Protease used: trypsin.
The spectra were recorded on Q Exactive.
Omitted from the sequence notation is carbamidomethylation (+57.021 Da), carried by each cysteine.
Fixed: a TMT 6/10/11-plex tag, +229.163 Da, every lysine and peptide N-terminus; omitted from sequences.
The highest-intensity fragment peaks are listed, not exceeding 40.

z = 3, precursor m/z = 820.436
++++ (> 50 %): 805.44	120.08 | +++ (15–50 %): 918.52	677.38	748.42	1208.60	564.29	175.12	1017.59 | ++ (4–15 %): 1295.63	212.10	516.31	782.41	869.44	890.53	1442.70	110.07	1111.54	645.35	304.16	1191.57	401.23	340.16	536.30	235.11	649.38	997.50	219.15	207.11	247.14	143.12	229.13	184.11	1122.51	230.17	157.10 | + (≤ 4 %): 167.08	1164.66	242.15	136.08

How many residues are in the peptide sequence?
Residue count: 20.

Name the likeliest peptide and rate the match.
GNYLAGLVFSPNQSHELVER - 99%

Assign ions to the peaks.
175.12 y1, 304.16 y2, 516.31 y4, 645.35 y5, 782.41 y6, 869.44 y7, 997.50 y8, 1111.54 y9, 1208.60 y10, 1295.63 y11, 1442.70 y12, 401.23 b2, 564.29 b3, 677.38 b4, 748.42 b5, 805.44 b6, 918.52 b7, 1017.59 b8, 1164.66 b9, 1191.57 y10-NH3, 536.30 a3, 649.38 a4, 890.53 a7, 184.11 int(PN-CO), 207.11 int(FS-CO), 212.10 int(PN), 219.15 int(VF-CO), 235.11 int(FS), 242.15 int(LAG), 247.14 int(VF), 340.16 int(PNQ), 110.07 imm. H, 120.08 imm. F, 136.08 imm. Y, 230.17 cleaved tag

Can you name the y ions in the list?
y1, y2, y4, y5, y6, y7, y8, y9, y10, y11 and y12.

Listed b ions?
b2, b3, b4, b5, b6, b7, b8 and b9.

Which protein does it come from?
FERM domain-containing protein (NEMVEDRAFT_v1g21807, A7SJJ3), residues 121 to 140.